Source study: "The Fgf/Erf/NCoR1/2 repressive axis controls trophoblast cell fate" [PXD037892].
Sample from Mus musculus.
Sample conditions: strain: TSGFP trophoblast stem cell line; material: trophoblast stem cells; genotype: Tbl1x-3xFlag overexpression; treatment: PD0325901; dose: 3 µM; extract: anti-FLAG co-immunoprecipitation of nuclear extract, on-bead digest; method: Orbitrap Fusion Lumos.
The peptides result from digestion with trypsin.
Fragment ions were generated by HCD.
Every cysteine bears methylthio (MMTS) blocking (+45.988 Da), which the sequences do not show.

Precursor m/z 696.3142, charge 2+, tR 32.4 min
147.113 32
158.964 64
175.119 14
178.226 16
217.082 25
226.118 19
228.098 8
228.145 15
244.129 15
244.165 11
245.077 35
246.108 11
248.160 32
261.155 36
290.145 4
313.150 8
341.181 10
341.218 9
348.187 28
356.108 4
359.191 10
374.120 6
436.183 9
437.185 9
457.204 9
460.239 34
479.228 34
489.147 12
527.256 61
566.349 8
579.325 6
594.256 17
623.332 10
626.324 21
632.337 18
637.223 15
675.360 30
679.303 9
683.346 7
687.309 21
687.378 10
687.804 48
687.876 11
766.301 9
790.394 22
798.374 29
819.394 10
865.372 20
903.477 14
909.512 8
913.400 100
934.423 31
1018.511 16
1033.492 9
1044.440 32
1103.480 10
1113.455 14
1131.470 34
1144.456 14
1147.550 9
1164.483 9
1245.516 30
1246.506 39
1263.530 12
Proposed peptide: RAPSDVGDDMSNK
Posterior probability: 99%
Not ruled out: none
PTMs: none
Elemental formula: C54H90N18O23S
Theoretical neutral mass: 1390.6147 Da
Mass error: -0.6 ppm
Bond coverage: 9 of 12
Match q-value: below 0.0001
Source protein: Syndecan-4 (Sdc4, O35988)
Observed mass: 1390.614 Da
Stretches of unproven order: R1-A2, P3-D5
Fragment assignments:
y1 +K: 147.113
y2 +N: 261.155
y3 +S: 348.187
y4 +M: 479.228
y5 +D: 594.256
y7 +GD: 766.301
y8 +V: 865.372
y11 +PSD: 1164.483
b2 +RA: 228.145
b5 +PSD: 527.256
b6 +V: 626.324
b7 +G: 683.346
b8 +D: 798.374
b9 +D: 913.400
b9++: 457.204
b10 +M: 1044.440
b11 +S: 1131.470
b12 +N: 1245.516
y2-NH3: 244.129
b11-H2O: 1113.455
a11: 1103.480
precursor-H2O++: 687.309
precursor-NH3++: 687.804